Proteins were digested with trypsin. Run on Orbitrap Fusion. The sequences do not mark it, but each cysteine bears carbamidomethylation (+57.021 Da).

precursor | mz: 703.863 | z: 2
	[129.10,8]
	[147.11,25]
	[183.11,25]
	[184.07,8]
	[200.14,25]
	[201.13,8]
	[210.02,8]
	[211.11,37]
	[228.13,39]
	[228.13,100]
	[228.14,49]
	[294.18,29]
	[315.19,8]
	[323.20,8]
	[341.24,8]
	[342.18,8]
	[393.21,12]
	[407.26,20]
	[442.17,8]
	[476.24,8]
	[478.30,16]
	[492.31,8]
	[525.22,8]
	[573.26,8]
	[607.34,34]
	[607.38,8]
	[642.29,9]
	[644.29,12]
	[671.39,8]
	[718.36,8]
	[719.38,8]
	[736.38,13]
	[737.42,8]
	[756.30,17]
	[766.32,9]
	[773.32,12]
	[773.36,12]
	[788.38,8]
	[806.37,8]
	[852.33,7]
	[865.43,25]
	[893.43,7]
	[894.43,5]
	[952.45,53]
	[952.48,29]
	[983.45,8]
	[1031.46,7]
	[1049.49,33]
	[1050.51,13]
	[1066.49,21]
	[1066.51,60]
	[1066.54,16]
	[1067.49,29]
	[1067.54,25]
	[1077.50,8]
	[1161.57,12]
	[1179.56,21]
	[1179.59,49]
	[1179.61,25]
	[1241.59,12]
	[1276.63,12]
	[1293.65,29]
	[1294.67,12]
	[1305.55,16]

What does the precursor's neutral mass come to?
Computed: 1405.711 Da. Method: (m/z − 1.00728) × 2.

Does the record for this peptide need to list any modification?
No modification to report.

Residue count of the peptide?
It has 12 residues.

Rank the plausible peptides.
INLNSEEEALFK (confidence 99%)

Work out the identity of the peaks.
m/z 147.11: y1
m/z 294.18: y2
m/z 407.26: y3
m/z 478.30: y4
m/z 607.34: y5
m/z 736.38: y6
m/z 865.43: y7
m/z 952.45: y8
m/z 1066.51: y9
m/z 1179.59: y10
m/z 1293.65: y11
m/z 228.13: b2
m/z 1049.49: y9-NH3
m/z 1161.57: y10-H2O
m/z 211.11: b2-NH3
m/z 983.45: b9-NH3
m/z 200.14: a2

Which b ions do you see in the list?
b2.